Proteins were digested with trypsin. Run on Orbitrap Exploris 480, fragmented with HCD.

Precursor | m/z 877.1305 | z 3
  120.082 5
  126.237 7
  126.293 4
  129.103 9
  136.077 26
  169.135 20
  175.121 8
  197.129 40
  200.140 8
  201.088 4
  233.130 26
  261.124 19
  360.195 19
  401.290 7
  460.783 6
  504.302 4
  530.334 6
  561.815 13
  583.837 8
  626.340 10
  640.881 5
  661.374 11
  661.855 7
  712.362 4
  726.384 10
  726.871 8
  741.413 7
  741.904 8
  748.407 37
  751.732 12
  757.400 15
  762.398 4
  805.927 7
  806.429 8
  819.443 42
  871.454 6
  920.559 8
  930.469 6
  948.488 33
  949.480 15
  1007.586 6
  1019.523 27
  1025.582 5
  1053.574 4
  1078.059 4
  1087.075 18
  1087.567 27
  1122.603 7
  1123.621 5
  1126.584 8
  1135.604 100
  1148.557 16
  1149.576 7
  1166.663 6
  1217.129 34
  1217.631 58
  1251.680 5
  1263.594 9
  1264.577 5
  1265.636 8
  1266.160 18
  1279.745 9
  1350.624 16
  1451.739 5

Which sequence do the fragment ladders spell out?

Neutral precursor mass: 2628.370 Da, from m/z 877.1305 at charge 3+.

The y ions, taken from the C-terminus, build up from water plus a proton (19.018):
y1 175.121: +156.103 = R
y3 401.290: +226.169 = a gap consistent with L/I + L/I
y4 530.334: +129.044 = E
y5 661.374: +131.040 = M
y6 748.407: +87.033 = S
y7 819.443: +71.036 = A
y8 948.488: +129.045 = E
y9 1019.523: +71.035 = A
y10 1148.557: +129.034 = E
y11 1263.594: +115.037 = D
y12 1350.624: +87.030 = S
MH+ exceeds the last y ion by 1278.75, corresponding to an unresolved gap

We read the b series from the N-terminus, starting from a proton (1.007):
b2 197.129: +196.122 = a gap that fits P + V (order open)
b3 360.195: +163.066 = Y
b(n) 1053.574: +693.379 = an unresolved gap
b(n) 1166.663: +113.089 = L/I
b(n) 1279.745: +113.082 = L/I

These singly charged ions give only part of the sequence: {196.122}Y{693.379}LLSDEAEASME{226.169}R. L = Leu or Ile.

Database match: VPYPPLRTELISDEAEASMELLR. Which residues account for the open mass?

Gap 196.122 -> VP (196.121)
Gap 693.379 -> PPLRTE (693.381)
Gap 226.169 -> LL (226.168)
The peptide's calculated mass is 2628.347 Da.

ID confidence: 99%
Identified fragments: 136.08 = imm. Y; 169.14 = a(2); 175.12 = y(1); 197.13 = b(2); 201.09 = internal-EA; 233.13 = internal-PY-28; 261.12 = internal-PY; 360.20 = b(3); 401.29 = y(3); 530.33 = y(4); 583.84 = b(10)^2; 661.37 = y(5); 741.41 = b(13)^2; 748.41 = y(6); 757.40 = y(20)^3; 805.93 = b(14)^2; 806.43 = b(14)^2 M+1; 819.44 = y(7); 871.45 = precursor-17^3; 930.47 = y(8)-18; 948.49 = y(8); 1019.52 = y(9); 1025.58 = a(9); 1053.57 = b(9); 1078.06 = y(19)-18^2; 1087.08 = y(19)^2; 1087.57 = y(19)^2 M+1; 1126.58 = y(20)-18^2; 1135.60 = y(20)^2; 1148.56 = y(10); 1166.66 = b(10); 1217.13 = y(21)^2; 1217.63 = y(21)^2 M+1; 1263.59 = y(11); 1279.75 = b(11); 1350.62 = y(12)